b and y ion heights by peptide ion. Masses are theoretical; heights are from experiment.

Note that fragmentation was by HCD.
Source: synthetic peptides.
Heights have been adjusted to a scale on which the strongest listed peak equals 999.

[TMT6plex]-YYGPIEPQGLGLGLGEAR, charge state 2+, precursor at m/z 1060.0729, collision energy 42
175.119 290 y_1
246.156 440 y_2
375.199 30 y_3
393.234 999 b_1
432.220 70 y_4
545.304 40 y_5
556.297 300 b_2
584.328 10 y_12 2+
602.326 70 y_6
613.318 310 b_3
710.371 40 b_4
715.410 30 y_7
772.431 70 y_8
823.455 110 b_5
885.515 30 y_9
942.537 60 y_10
952.498 150 b_6
1070.595 20 y_11
1167.648 300 y_12
1177.609 10 b_8
1234.631 10 b_9
1296.691 30 y_13
1506.828 20 y_15
1563.849 20 y_16

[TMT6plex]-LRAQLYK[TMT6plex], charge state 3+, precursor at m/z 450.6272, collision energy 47
250.181 340 b_2 2+
285.700 70 b_3 2+
343.254 430 b_1
349.729 270 b_4 2+
376.276 999 y_1
406.271 60 b_5 2+
487.803 20 b_6 2+
499.355 60 b_2
504.314 10 y_6 2+
539.339 619 y_2
570.393 460 b_3
652.423 160 y_3
698.451 80 b_4
780.482 30 y_4
811.535 30 b_5
851.519 40 y_5
974.598 10 b_6

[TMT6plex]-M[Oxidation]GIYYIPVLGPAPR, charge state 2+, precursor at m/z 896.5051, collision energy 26
175.119 60 y_1
272.172 150 y_2
377.206 519 b_1
434.227 120 b_2
440.262 50 y_4
497.283 220 y_5
547.311 659 b_3
610.367 110 y_6
710.374 230 b_4
806.488 999 y_8
873.438 330 b_5
919.572 280 y_9
986.522 649 b_6
1082.636 430 y_10
1182.643 150 b_8
1245.699 689 y_11
1295.727 130 b_9
1358.783 60 y_12
1415.805 340 y_13
1520.839 80 b_12

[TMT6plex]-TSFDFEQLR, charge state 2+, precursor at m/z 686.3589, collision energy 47
175.119 999 y_1
288.203 150 y_2
331.218 240 b_1
416.262 190 y_3
418.250 230 b_2
545.304 30 y_4
565.318 100 b_3
680.345 789 b_4
692.373 260 y_5
807.400 20 y_6
827.414 110 b_5
956.456 60 b_6
1041.500 20 y_8

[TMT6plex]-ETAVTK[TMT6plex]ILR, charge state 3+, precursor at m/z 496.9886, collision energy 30
175.119 999 y_1
288.203 30 y_2
359.213 110 b_1
379.776 20 y_4 2+
401.287 10 y_3
430.300 30 y_5 2+
460.260 40 b_2
479.834 30 y_6 2+
515.353 40 y_7 2+
531.298 120 b_3
544.839 380 b_6 2+
565.877 140 y_8 2+
601.381 380 b_7 2+
657.924 509 b_8 2+
859.593 10 y_5

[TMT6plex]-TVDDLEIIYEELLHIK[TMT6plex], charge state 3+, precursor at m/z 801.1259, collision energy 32
313.713 529 y_3 2+
370.255 110 y_4 2+
376.276 849 y_1
426.797 110 y_5 2+
489.360 789 y_2
545.313 100 b_3
555.840 50 y_7 2+
626.419 999 y_3
637.371 80 y_8 2+
660.340 140 b_4
693.913 70 y_9 2+
739.503 460 y_4
773.424 110 b_5
852.587 150 y_5
902.467 609 b_6
957.009 190 b_14 2+
981.629 160 y_6
1013.551 80 b_15 2+
1015.551 699 b_7
1110.672 150 y_7
1128.635 599 b_8
1273.735 180 y_8
1386.819 60 y_9
1549.783 150 b_11
1662.868 110 b_12
1775.952 90 b_13

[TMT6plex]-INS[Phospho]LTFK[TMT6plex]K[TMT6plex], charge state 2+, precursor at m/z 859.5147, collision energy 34
343.254 999 b_1
376.276 779 y_1
457.297 639 b_2
491.328 100 y_4 2+
547.871 220 y_5 2+
671.880 90 b_7 2+
733.534 320 y_2
880.602 370 y_3
981.650 470 y_4
1094.734 559 y_5

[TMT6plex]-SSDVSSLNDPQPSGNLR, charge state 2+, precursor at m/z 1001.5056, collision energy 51
175.119 440 y_1
288.203 100 y_2
317.202 260 b_1
402.246 20 y_3
404.234 140 b_2
459.267 50 y_4
519.261 999 b_3
546.299 10 y_5
618.330 110 b_4
643.352 70 y_6
705.362 80 b_5
792.394 40 b_6
868.464 110 y_8

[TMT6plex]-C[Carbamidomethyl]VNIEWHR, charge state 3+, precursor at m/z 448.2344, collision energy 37
156.593 50 y_2 2+
175.119 839 y_1
249.632 30 y_3 2+
312.178 270 y_2
390.201 999 b_1
489.269 569 b_2
498.257 649 y_3
603.312 979 b_3
627.300 420 y_4
716.396 90 b_4
740.384 160 y_5
845.439 70 b_5
854.427 40 y_6

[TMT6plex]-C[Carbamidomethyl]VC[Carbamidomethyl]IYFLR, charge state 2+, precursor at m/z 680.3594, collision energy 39
175.119 999 y_1
288.203 93 y_2
390.201 465 b_1
435.271 93 y_3
489.269 302 b_2
598.335 116 y_4
649.300 558 b_3
711.419 70 y_5
762.384 651 b_4
871.449 116 y_6
925.447 534 b_5
970.518 209 y_7
1072.516 232 b_6
1185.600 70 b_7

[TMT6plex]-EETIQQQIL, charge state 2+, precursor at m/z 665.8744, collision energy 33
132.102 60 y_1
245.186 140 y_2
359.213 20 b_1
488.255 90 b_2
589.303 509 b_3
702.387 999 b_4
830.446 819 b_5
958.504 280 b_6
1086.563 230 b_7